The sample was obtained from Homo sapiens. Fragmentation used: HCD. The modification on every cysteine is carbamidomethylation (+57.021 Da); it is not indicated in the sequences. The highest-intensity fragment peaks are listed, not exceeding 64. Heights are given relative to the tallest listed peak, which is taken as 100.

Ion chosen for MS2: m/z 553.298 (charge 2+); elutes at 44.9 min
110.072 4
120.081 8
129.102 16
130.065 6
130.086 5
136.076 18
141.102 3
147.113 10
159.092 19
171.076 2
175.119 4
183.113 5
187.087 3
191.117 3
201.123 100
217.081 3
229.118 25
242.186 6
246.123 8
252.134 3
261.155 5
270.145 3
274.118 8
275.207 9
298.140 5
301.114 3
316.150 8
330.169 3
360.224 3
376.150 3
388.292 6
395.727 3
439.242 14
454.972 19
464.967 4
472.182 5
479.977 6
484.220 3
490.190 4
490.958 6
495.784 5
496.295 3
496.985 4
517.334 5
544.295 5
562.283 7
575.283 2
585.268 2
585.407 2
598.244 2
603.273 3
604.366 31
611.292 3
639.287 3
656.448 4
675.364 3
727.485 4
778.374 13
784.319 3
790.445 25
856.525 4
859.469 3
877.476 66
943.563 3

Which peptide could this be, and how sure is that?
#1 DLSWSELKK, 0.99

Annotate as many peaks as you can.
y1 147.113
y2 275.207
y3 388.292
y4 517.334
y5 604.366
y6 790.445
y6 2+ 395.727
y7 877.476
y7 2+ 439.242
y8 2+ 495.784
b2 229.118
b3 316.150
y1-H2O 129.102
y1-NH3 130.086
y7-H2O 859.469
b3-H2O 298.140
b4-H2O 484.220
a2 201.123
precursor-H2O 2+ 544.295
SE internal 217.081
LK internal 242.186
SW-CO internal 246.123
SW internal 274.118
SWSE internal 490.190
immonium W 159.092